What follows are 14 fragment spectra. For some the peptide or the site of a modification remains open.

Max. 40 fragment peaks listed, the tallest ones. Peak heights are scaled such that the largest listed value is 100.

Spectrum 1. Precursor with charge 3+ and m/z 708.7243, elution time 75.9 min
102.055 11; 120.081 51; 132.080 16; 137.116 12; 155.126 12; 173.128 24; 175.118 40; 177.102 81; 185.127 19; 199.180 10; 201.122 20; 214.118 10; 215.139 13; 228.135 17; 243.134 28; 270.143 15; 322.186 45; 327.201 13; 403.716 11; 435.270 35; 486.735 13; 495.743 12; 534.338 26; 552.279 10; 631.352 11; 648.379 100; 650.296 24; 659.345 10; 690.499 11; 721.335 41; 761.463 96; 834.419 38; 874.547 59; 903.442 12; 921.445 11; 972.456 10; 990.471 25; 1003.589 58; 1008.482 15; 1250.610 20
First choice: AQH[+57.0215]QQALSSLELLNVLFR
Est. probability: 0.60
Close rivals: [+57.0215]-AQHQQALSSLELLNVLFR [0.05]
Assigned peaks (best match):
102.055 E immonium
120.081 F immonium
173.128 internal LS-CO
175.118 y1
185.127 internal AL
201.122 internal LS
214.118 internal NV
215.139 internal LE-CO
228.135 internal LN
243.134 internal LE
322.186 y2
327.201 internal LNV
435.270 y3
495.743 b9-H2O++
534.338 y4
552.279 b10-H2O++
631.352 y5-NH3
648.379 y5
650.296 b5
721.335 b6
761.463 y6
834.419 b7
874.547 y7
903.442 b8-H2O
921.445 b8
990.471 b9-H2O
1003.589 y8
1008.482 b9
1250.610 b11

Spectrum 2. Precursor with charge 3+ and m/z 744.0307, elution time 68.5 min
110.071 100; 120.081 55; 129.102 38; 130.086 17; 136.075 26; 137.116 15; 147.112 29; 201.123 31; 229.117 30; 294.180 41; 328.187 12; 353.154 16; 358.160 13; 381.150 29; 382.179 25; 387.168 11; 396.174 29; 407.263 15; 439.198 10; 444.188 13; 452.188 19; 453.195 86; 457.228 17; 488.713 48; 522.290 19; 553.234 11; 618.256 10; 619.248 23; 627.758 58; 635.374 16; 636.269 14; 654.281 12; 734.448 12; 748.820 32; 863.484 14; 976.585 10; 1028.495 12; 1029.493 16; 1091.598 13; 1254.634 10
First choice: [+27.9949]-NTHATTHNAYDLEVIDIFK
Est. probability: 0.60
Close rivals: NT[+27.9949]HATTHNAYDLEVIDIFK [0.20]
Assigned peaks (best match):
110.071 H immonium
120.081 F immonium
129.102 y1-H2O
130.086 y1-NH3
136.075 Y immonium
147.112 y1
201.123 internal DL-CO
229.117 internal DL
294.180 y2
328.187 internal VID
353.154 a3
358.160 internal DLE
381.150 b3
387.168 b7-H2O++
396.174 b7++
407.263 y3
444.188 b8-H2O++
452.188 b4
453.195 b8++
457.228 internal DLEV
488.713 b9++
522.290 y4
553.234 b5
619.248 b11-NH3++
627.758 b11++
635.374 y5
636.269 b6-H2O
654.281 b6
734.448 y6
748.820 b13++
863.484 y7
1091.598 y9

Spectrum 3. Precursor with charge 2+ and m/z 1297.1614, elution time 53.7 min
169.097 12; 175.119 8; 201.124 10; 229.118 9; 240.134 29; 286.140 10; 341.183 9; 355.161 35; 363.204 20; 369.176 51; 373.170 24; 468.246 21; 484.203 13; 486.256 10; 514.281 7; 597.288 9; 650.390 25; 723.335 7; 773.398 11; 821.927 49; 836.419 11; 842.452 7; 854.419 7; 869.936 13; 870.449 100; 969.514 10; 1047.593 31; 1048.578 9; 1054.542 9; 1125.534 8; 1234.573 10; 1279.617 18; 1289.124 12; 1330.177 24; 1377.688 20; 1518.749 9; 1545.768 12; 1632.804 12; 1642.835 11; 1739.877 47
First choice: DLGSLPAAEPPPAPESGLEDK[+8.0142]LSER[+10.0083]
Est. probability: 0.90
Close rivals: none
Chemical formula: C99[13C]12H179N23[15N]6O41
Assigned peaks:
169.097 internal PA
201.124 a2
229.118 b2
240.134 internal PAA
286.140 b3
355.161 b4-H2O
363.204 internal PPPA
369.176 internal PAAE
373.170 b4
468.246 b5-H2O
486.256 b5
514.281 y4
650.390 y5
773.398 y14++
821.927 y15++
836.419 b9-H2O
854.419 b9
870.449 y16++
1054.542 y20++
1377.688 y12
1545.768 y14
1642.835 y15
1739.877 y16

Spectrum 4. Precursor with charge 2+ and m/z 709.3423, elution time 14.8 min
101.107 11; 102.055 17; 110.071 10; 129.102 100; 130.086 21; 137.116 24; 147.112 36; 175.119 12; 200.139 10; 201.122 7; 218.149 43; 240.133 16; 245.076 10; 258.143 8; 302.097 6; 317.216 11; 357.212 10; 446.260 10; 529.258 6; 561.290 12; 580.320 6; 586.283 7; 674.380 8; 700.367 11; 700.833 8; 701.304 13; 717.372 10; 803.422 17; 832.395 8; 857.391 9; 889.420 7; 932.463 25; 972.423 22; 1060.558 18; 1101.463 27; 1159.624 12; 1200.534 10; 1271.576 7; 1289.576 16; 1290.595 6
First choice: KGDEVD[+57.0215]GVDEVAK
Est. probability: 0.45
Close rivals: KGD[+57.0215]EVDGVDEVAK [0.15]; KGDE[+57.0215]VDGVDEVAK [0.15]
Assigned peaks (best match):
101.107 a1
102.055 E immonium
129.102 y1-H2O
130.086 y1-NH3
147.112 y1
200.139 y2-H2O
201.122 y2-NH3
218.149 y2
245.076 internal DE
302.097 internal GDE
317.216 y3
446.260 y4
529.258 b5
561.290 y5
700.833 p-NH3++
701.304 b6
717.372 y7
857.391 b8
889.420 y8
972.423 b9
1101.463 b10
1200.534 b11
1271.576 b12
1289.576 y12

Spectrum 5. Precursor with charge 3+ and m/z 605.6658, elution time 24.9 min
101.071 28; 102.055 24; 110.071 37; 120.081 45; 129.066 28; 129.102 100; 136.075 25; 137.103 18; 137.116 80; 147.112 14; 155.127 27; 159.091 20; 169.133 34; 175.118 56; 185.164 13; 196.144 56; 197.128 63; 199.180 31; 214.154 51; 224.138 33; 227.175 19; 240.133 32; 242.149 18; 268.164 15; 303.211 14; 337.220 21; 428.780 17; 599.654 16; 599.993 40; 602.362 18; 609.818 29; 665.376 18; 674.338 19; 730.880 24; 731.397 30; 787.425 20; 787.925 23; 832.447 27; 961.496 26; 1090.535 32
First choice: QIILEKEETEE[+57.0215]LKR
Est. probability: 0.65
Close rivals: none
Assigned peaks:
101.071 a1
102.055 E immonium
175.118 y1
199.180 internal II-CO
214.154 a2
224.138 b2-H2O
227.175 internal II
242.149 b2
303.211 y2
337.220 b3-H2O
599.654 p-H2O+++
599.993 p-NH3+++
602.362 y4
609.818 y9++
674.338 y10++
730.880 y11++
731.397 y5
787.425 y12++
787.925 y12++ M+1
832.447 y6
961.496 y7
1090.535 y8

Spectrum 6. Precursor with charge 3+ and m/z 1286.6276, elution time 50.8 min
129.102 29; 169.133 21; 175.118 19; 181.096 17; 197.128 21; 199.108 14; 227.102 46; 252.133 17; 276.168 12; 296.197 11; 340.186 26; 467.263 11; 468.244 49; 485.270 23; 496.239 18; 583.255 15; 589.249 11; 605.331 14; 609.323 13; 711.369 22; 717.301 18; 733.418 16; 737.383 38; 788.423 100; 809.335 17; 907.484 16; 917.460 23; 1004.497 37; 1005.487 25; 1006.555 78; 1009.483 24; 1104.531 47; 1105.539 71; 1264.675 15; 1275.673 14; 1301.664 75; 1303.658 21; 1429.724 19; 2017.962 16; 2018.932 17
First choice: SS[+79.9663]VKTPEPVVPTAPELQPSTSTDQPVTSEPTSQVTR
Est. probability: 0.45
Close rivals: SSVKT[+79.9663]PEPVVPTAPELQPSTSTDQPVTSEPTSQVTR [0.30]; S[+79.9663]SVKTPEPVVPTAPELQPSTSTDQPVTSEPTSQVTR [0.15]
Assigned peaks (best match):
169.133 internal PV-CO
175.118 y1
181.096 internal TP-H2O
197.128 internal PV
199.108 internal TP
227.102 internal PE
276.168 y2
296.197 internal PVV
340.186 internal PEL
468.244 internal PELQ
485.270 b5-H3PO4
496.239 internal PTAPE
609.323 internal PTAPEL
711.369 b7-H3PO4
788.423 y7
809.335 b7
907.484 b9-H3PO4
917.460 y8
1004.497 y9
1006.555 b10-H3PO4
1009.483 y19++
1104.531 b10
1105.539 y10
1301.664 y12
1429.724 y13
2017.962 y19

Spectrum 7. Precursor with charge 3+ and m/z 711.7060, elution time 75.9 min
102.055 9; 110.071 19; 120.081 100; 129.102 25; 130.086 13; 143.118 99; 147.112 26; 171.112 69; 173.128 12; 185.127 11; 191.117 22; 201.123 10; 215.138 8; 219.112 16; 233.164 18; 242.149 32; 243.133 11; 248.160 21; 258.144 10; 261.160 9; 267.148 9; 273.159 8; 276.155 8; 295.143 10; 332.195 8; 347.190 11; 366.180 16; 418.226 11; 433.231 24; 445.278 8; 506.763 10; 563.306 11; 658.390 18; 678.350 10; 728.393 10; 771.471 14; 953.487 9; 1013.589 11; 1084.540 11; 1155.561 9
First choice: AVAFFLESIAMH[+57.0215]DIIAAEK
Est. probability: 0.40
Close rivals: AVAFFLESIAMHD[+57.0215]IIAAEK [0.30]
Assigned peaks (best match):
102.055 E immonium
110.071 H immonium
120.081 F immonium
129.102 y1-H2O
130.086 y1-NH3
143.118 a2
147.112 y1
171.112 b2
173.128 internal SI-CO
185.127 internal IA
191.117 internal AF-CO
201.123 internal SI
215.138 internal LE-CO
219.112 internal AF
233.164 internal FL-CO
242.149 b3
243.133 internal LE
258.144 y2-H2O
261.160 internal FL
267.148 internal FF-CO
276.155 y2
295.143 internal FF
347.190 y3
366.180 internal AFF
418.226 y4
678.350 y12++
953.487 y8
1084.540 y9
1155.561 y10

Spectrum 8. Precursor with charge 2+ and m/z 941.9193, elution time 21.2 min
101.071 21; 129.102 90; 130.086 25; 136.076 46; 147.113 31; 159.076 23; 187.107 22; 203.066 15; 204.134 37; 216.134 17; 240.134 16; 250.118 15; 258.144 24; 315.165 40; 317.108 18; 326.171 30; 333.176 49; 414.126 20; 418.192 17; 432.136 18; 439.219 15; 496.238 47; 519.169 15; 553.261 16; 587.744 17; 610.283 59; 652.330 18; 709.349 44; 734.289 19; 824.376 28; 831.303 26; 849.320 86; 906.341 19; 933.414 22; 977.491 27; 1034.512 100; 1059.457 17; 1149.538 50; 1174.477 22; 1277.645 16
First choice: GGSDDSSKDPIDVNYE[+57.0215]K
Est. probability: 0.75
Close rivals: none
Assigned peaks:
129.102 y1-H2O
130.086 y1-NH3
136.076 Y immonium
147.113 y1
203.066 internal SD
216.134 internal SK
315.165 y2-H2O
317.108 b4
326.171 internal DPI
333.176 y2
414.126 b5-H2O
418.192 internal DSSK
432.136 b5
496.238 y3
519.169 b6
587.744 b12++
610.283 y4
709.349 y5
734.289 b8
824.376 y6
831.303 b9-H2O
849.320 b9
933.414 p-NH3++
1034.512 y8
1059.457 b11
1149.538 y9
1174.477 b12
1277.645 y10

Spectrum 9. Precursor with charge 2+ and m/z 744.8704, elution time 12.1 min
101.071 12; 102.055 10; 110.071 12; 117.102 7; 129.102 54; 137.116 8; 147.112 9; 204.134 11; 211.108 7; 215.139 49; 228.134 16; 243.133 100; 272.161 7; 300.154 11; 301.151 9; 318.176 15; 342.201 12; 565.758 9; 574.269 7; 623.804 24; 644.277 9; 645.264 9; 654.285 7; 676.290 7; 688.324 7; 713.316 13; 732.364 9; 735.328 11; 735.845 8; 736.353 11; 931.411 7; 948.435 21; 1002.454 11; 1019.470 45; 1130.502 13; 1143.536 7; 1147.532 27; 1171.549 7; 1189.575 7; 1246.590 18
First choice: not identified

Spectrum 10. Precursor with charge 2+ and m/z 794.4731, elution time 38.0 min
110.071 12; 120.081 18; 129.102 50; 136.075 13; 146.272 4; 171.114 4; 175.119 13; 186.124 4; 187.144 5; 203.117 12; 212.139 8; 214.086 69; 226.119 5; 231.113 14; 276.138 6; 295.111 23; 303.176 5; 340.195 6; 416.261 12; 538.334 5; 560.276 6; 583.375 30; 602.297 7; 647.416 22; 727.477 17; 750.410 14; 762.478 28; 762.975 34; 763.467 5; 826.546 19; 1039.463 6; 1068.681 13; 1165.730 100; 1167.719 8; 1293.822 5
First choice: FM[+15.9949]KPGK[+57.0215]VVLVLAGR
Est. probability: 0.75
Close rivals: none
Assigned peaks:
120.081 F immonium
175.119 y1
231.113 b2-CH4SO
276.138 internal M[+15.9949]K
295.111 b2
303.176 y3
340.195 internal PGK[+57.0215]
416.261 y4
538.334 internal PGK[+57.0215]VV
583.375 y11++
647.416 y12++
727.477 y7
826.546 y8
1068.681 y10
1165.730 y11
1293.822 y12

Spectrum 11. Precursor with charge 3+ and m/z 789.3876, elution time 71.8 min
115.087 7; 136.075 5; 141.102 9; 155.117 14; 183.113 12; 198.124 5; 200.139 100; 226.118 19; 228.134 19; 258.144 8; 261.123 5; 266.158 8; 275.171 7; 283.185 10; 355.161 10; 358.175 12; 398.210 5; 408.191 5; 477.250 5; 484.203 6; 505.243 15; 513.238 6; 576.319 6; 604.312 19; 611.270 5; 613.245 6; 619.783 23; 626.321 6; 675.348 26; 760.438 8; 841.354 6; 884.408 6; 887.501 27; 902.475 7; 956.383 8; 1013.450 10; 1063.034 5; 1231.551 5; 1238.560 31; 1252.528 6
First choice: NIPPYFVALVPQEEELDDQK, carrying a sodium ion in place of a proton (+21.982 Da) at an undetermined site
Est. probability: 0.40
Close rivals: none
Assigned peaks:
136.075 Y immonium
200.139 a2
228.134 b2
258.144 y2-NH3
275.171 y2
358.175 internal PPY
408.191 internal PYF
505.243 internal PPYF
604.312 internal PPYFV
675.348 internal PPYFVA
902.475 b8
1252.528 y10

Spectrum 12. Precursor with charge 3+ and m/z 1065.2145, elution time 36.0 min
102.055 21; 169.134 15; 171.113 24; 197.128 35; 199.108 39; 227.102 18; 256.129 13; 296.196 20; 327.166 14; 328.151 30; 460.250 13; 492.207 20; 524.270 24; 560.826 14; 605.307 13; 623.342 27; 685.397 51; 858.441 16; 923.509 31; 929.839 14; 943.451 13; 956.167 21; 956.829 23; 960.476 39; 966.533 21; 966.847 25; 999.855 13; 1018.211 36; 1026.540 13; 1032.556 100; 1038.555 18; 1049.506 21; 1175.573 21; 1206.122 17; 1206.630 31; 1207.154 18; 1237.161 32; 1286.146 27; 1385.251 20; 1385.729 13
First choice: TPEPVVPTAPELRPSTSTDRPVT[+79.9663]PKPTSR
Est. probability: 0.75
Close rivals: TPEPVVPTAPELRPSTS[+79.9663]TDRPVTPKPTSR [0.05]; TPEPVVPTAPELRPS[+79.9663]TSTDRPVTPKPTSR [0.05]
Assigned peaks (best match):
102.055 E immonium
169.134 internal PV-CO
171.113 a2
197.128 internal PV
199.108 b2
227.102 internal PE
296.196 internal PVV
328.151 b3
460.250 y4
524.270 b5
560.826 y10-H3PO4++
623.342 b6
685.397 y6
956.167 y26+++
1032.556 p-H3PO4+++
1206.122 b23-H3PO4++
1206.630 b23-H3PO4++ M+1
1237.161 y23-H3PO4++
1286.146 y23++

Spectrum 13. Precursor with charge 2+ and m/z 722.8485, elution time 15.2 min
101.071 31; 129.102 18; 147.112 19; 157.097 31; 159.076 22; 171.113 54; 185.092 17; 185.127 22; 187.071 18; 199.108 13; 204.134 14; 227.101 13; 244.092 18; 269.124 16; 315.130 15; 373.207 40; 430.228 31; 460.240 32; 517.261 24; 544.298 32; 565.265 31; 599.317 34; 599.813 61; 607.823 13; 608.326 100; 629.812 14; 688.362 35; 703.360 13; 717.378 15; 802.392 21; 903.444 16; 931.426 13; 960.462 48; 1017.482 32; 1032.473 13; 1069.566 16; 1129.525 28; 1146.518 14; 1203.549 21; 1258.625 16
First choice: LGAGEGGE[+57.0215]ASVSPEK
Est. probability: 0.35
Close rivals: LGAGE[+57.0215]GGEASVSPEK [0.30]; LGAGEGGEASVSPE[+57.0215]K [0.10]
Assigned peaks (best match):
129.102 y1-H2O
147.112 y1
171.113 b2
244.092 internal GEG
315.130 internal GE[+57.0215]A
373.207 y3
460.240 y4
717.378 y7
903.444 y8
960.462 y9
1017.482 y10
1146.518 y11
1203.549 y12

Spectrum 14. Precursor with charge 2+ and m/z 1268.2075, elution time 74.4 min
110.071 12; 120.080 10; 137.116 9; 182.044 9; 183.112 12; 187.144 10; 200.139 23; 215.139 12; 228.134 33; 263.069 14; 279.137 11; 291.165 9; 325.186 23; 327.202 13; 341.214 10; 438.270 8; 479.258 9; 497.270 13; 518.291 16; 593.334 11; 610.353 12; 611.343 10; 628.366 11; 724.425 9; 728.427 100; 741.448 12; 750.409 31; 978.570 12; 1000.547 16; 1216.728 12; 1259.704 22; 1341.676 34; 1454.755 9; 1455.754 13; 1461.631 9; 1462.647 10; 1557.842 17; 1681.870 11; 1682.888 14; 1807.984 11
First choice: QVVSTLLINIIPEDHIPLNLSGK, carrying a sodium ion in place of a proton (+21.982 Da) at an undetermined site
Est. probability: 0.90
Close rivals: none
Assigned peaks:
110.071 H immonium
187.144 internal TL-CO
200.139 a2
215.139 internal TL
228.134 b2
291.165 y3
325.186 internal PLN
327.202 b3
341.214 internal LIN
438.270 internal NIIP
497.270 b5-H2O
518.291 y5
610.353 b6-H2O
611.343 b6-NH3
628.366 b6
724.425 b7-NH3
728.427 y7
741.448 b7
978.570 y9
1259.704 p-NH3++
1341.676 y12
1454.755 y13
1455.754 y13 M+1
1557.842 b14
1681.870 y15
1682.888 y15 M+1
1807.984 b16

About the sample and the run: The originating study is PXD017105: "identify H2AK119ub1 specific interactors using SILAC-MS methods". Taxonomy: Homo sapiens. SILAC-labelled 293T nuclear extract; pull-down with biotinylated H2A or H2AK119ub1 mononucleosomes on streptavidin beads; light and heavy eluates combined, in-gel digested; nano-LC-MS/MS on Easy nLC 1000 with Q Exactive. Recorded for this sample: strain: HEK293T; material: nuclear extract pull-down; extract: mononucleosome pull-down, in-gel digest; bait: H2AK119ub1 mononucleosome and unmodified H2A mononucleosome mixed. The sample was digested using trypsin. MS2 spectra: HCD, acquired on Q Exactive.